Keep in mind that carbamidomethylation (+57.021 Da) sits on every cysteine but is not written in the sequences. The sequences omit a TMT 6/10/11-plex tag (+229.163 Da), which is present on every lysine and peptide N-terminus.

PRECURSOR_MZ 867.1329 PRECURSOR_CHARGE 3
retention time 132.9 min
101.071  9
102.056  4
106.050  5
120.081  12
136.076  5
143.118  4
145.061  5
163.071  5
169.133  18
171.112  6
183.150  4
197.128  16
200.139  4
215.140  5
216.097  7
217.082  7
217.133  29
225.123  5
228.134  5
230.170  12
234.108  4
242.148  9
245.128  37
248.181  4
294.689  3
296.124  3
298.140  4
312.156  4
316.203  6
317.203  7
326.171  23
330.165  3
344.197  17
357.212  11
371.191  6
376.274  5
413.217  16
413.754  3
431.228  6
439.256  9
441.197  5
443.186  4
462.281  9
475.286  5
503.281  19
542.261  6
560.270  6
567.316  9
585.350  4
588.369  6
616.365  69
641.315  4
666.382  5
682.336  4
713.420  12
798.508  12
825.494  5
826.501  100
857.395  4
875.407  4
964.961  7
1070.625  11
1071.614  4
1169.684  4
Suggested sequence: SWLPIPFVSELSDPVELQVAGS
Confidence: 90%
Formula: C118[13C]4H188N25[15N]O36 | Calculated mass: 2598.3784 Da | Mass error: -0.6 ppm | Bonds covered: 10 of 21 | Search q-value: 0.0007 | Organism: Canis lupus | Measured neutral mass: 2598.377 Da | Order taken from the database: P6-F7, S9-V19
Explained peaks: b5 (826.501) | b3 (616.365) | internal PF (245.128) | internal PF-28 (217.133) | internal PVE (326.171) | b2 (503.281) | internal PV-28 (169.133) | internal PFV (344.197) | internal PV (197.128) | imm F (120.081) | b4 (713.420) | tag ion (230.170) | a5 (798.508) | b7 (1070.625) | internal PVELQ (567.316) | internal LQ (242.148) | internal PVEL (439.256) | imm Q (101.071) | y3-18 (216.097) | b1 (317.203) | internal SE (217.082) | a3 (588.369) | internal PFVS (431.228) | internal VA (171.112) | internal PFVSE (560.270) | internal ELQ (371.191) | internal QV (228.134) | y2 (163.071) | internal DPVE (441.197) | y1 (106.050) | y2-18 (145.061) | internal PVELQV (666.382) | a2 (475.286) | internal DPV (312.156) | imm E (102.056) | internal VA-28 (143.118) | y3 (234.108) | b8 (1169.684) | internal QV-28 (200.139) | internal SEL (330.165)

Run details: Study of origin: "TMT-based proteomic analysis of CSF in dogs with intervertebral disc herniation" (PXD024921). Sample source (organism): Canis lupus familiaris. The sample: material: cerebrospinal fluid; multiplexed groups: intervertebral disc herniation and healthy control, with pooled internal standard. Proteolysis: trypsin. Measurements were performed with Q Exactive Plus as the instrument.